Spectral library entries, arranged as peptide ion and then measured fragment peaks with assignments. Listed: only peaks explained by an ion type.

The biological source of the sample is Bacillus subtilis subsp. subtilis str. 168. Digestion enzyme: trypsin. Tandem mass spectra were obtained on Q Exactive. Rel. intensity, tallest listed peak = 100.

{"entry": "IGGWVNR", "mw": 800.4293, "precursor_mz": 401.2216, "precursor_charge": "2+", "MZ": [143.118,158.093,159.092,171.113,175.119,228.134,244.110,272.136,289.163,301.129,388.231,631.331,688.353], "intensity": [14,6,11,18,28,6,4,4,5,7,8,34,100], "ann": ["a2","y1-NH3","immonium W","b2","y1","b3","GW internal","y2-NH3","y2","GGW internal","y3","y5","y6"]}
ID confidence: confident, 99%

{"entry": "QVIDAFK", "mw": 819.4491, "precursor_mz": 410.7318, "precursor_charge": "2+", "MZ": [101.072,120.081,129.102,130.087,147.113,200.140,201.122,210.124,211.107,228.136,229.119,294.182,300.156,365.218,438.234,463.225,480.246,509.274,593.333], "intensity": [9,86,64,66,100,40,9,33,15,5,21,39,25,51,53,6,81,33,54], "ann": ["a1","immonium F","y1-H2O","y1-NH3","y1","a2","ID-CO internal","b2-H2O","b2-NH3","b2","ID internal","y2","IDA internal","y3","b4-H2O","y4-NH3","y4","b5-H2O","y5"]}
ID confidence: confident, 99%